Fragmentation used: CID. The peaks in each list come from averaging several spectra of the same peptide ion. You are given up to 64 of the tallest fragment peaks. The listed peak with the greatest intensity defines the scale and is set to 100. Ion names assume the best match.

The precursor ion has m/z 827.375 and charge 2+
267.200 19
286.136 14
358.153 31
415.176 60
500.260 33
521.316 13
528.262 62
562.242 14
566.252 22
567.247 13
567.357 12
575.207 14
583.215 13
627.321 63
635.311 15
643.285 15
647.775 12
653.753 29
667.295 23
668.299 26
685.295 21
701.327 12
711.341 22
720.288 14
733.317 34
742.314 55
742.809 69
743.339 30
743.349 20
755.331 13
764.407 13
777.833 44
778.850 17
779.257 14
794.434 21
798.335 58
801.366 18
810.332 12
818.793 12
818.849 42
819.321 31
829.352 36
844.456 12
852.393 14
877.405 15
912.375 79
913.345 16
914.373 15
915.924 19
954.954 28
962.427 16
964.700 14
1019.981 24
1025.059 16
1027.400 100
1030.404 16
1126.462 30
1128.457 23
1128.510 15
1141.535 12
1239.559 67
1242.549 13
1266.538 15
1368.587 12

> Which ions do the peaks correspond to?
y4 (566.252), y5 +T (667.295), y6 +M (798.335), y7 +N (912.375), y8 +D (1027.400), y9 +V (1126.462), y10 +L (1239.559), y11 +E (1368.587), y12^2+ +N(+0.98) (742.314), y13^2+ +A (777.833), b3 +VAN(+0.98) (286.136), b4 +E (415.176), b5 +L (528.262), b6 +V (627.321), y12-H2O^2+ (733.317), a5 (500.260), parent-NH3^2+ (818.849), N(+0.98)EL internal (358.153), y4 iso1 (567.247), y12^2+ iso1 (742.809)

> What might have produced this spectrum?
- VAN(+0.98)ELVDNMTEFDR (high)